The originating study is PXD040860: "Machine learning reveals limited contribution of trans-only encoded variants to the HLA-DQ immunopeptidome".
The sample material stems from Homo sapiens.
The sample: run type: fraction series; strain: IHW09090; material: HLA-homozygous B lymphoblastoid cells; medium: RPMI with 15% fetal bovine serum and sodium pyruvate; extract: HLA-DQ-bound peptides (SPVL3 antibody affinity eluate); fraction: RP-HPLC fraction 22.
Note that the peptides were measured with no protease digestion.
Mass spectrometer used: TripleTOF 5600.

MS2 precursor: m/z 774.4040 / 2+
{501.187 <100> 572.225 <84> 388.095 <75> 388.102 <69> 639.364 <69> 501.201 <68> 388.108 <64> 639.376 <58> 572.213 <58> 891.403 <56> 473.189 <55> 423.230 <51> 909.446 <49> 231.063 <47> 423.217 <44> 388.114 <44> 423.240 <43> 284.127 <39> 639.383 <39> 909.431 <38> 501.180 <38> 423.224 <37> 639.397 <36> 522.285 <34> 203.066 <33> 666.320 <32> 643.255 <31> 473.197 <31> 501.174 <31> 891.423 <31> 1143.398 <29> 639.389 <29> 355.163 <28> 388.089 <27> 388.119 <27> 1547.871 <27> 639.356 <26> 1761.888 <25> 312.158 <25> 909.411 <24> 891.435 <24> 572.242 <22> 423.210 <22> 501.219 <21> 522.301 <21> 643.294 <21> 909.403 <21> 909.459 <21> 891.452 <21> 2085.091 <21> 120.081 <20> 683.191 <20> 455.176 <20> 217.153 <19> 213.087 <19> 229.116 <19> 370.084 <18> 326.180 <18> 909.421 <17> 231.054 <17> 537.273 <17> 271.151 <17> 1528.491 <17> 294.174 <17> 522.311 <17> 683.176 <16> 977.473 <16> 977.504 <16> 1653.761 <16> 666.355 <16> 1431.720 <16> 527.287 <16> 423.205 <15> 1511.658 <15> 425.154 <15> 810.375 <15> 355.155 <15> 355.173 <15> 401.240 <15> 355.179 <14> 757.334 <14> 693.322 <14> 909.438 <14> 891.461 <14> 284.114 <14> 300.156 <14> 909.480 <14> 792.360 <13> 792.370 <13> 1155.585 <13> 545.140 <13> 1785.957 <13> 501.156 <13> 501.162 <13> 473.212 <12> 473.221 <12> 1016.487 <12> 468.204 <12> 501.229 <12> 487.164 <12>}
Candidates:
- DPAAPDVGSVPPVEVV - probable
Modifications: none
Chemical formula: C69H110N16O24
Monoisotopic mass: 1546.7879 Da
Mass error: +3.6 ppm
Cleavages seen: 7 of 15
Organism: Homo sapiens
Neutral mass: 1546.793 Da
Order not shown by the fragments: D1-P2, P5-V7, G8-S9, P11-E14
Peak labels:
217.153 y_2
639.376 y_6
213.087 b_2
284.127 b_3
355.163 b_4
666.320 b_7
810.375 b_9
909.431 b_10
792.360 b_9-H2O
891.423 b_10-H2O